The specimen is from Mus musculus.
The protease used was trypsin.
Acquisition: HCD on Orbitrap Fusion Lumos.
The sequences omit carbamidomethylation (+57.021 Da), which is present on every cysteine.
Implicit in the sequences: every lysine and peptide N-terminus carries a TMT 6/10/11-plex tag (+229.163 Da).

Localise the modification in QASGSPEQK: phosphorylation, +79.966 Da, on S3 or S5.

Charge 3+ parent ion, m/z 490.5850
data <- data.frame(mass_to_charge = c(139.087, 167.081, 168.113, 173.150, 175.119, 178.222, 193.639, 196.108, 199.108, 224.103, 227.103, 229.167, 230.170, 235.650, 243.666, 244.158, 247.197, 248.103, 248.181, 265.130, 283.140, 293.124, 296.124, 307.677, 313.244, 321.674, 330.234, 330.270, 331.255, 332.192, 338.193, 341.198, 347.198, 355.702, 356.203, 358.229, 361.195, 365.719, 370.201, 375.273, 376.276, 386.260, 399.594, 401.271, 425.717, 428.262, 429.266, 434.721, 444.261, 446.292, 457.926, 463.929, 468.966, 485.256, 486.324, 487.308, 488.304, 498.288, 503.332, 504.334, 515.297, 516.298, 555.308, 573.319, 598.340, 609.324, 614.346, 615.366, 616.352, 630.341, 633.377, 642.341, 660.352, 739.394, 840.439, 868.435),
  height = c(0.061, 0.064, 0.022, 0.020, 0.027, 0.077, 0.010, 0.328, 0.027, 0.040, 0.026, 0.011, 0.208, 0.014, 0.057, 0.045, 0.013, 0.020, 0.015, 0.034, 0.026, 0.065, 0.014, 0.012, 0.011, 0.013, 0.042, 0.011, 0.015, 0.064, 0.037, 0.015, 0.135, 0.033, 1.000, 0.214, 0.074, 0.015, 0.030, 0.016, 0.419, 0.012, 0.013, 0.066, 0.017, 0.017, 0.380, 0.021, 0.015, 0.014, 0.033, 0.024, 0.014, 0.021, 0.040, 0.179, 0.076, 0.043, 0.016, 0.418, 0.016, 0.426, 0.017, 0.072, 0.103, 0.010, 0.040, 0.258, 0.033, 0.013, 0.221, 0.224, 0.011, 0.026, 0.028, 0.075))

So it is S5: QASGS(+79.97)PEQK. Agreement with b3 at 516.298 and b4 at 573.319 is found for S5 but not for S3.

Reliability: high, 99%
Peaks accounted for: b3 516.30, y1 376.28, y2 504.33, b2 429.27, y3-H2O 615.37, b5-H3PO4 642.34, y3 633.38, b1 358.23, intact tag 230.17, y2-NH3 487.31, a3 488.30, b7-H3PO4 868.44, b4 573.32, a2 401.27, y2-NH3(2+) 244.16, b3-H2O 498.29, a1 330.23, y2-H2O 486.32, y3-NH3 616.35, precursor-H3PO4(3+) 457.93, int. PE-CO 199.11, int. PE 227.10, b6-H3PO4 739.39, b4-H2O 555.31, y4(2+) 365.72